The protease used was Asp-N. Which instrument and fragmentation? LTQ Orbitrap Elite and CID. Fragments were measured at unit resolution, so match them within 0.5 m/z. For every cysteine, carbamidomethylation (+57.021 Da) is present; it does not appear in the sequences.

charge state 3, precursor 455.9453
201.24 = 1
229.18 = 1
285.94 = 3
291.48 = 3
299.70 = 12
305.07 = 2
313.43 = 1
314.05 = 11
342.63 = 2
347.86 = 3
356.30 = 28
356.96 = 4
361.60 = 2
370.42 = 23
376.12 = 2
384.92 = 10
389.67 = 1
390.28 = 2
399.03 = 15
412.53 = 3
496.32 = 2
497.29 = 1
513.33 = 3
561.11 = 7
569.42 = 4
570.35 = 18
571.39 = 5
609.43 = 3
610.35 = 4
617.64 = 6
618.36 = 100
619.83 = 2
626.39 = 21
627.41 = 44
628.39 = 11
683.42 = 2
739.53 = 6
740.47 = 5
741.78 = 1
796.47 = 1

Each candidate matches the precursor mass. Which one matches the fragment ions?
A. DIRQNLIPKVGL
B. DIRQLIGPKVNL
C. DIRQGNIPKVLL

(B)
Matched b and y fragment ions: 12 for A, 17 for B and 12 for C.

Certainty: very strong, 99%
Peak identities:
y5++	285.94
b5++ or y6++	314.05
b6++	370.42
b7++	399.03
b4-NH3	496.32
b4	513.33
y10++	569.42
y5	570.35
y5 isotope	571.39
y6-NH3	610.35
b11++	618.36
b5	626.39
y6	627.41
y6 isotope	628.39
b6	739.53
b7	796.47